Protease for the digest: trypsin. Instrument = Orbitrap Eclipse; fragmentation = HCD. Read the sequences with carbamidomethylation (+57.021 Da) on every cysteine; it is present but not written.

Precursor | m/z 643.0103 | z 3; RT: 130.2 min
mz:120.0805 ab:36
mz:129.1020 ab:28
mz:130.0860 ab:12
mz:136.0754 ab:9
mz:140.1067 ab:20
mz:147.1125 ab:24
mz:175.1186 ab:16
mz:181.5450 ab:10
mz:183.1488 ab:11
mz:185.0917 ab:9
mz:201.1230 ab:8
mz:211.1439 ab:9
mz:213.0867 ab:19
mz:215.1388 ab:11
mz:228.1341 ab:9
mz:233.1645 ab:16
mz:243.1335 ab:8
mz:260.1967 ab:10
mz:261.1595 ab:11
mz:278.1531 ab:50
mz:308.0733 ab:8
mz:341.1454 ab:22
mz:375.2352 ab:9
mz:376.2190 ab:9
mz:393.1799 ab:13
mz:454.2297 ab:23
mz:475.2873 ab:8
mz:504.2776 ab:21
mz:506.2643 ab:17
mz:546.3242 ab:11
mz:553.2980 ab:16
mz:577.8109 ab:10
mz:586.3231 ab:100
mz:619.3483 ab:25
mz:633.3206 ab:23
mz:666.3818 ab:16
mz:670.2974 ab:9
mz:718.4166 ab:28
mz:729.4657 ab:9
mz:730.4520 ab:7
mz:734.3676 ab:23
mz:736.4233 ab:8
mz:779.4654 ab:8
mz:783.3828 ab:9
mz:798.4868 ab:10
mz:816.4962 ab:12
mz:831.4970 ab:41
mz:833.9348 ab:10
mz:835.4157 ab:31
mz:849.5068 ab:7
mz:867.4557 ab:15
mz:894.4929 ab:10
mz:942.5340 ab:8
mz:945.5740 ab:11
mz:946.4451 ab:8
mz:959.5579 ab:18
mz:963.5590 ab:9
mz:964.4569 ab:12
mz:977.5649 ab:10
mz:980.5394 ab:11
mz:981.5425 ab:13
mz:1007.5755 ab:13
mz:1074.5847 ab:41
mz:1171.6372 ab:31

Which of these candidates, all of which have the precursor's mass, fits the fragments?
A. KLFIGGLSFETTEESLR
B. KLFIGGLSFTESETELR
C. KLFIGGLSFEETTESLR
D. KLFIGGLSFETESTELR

A

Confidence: 0.99
Ion assignments: 120.0805 [immonium F] | 835.4157 [y7] | 734.3676 [y6] | 633.3206 [y5] | 504.2776 [y4] | 175.1186 [y1] | 964.4569 [y8] | 816.4962 [b8] | 798.4868 [b8-H2O] | 963.5590 [b9] | 228.1341 [int. IGG] | 375.2352 [y3] | 729.4657 [b7] | 946.4451 [y8-H2O]
Probable second peptide in the scan: IPDQLVILDMK (2+, m/z 642.87): 147.1125 [y1] | 211.1439 [b2] | 278.1531 [y2] | 393.1799 [y3] | 454.2297 [b4] | 506.2643 [y4] | 619.3483 [y5] | 666.3818 [b6] | 718.4166 [y6] | 779.4654 [b7] | 831.4970 [y7] | 959.5579 [y8] | 1007.5755 [b9] | 1074.5847 [y9] | 1171.6372 [y10]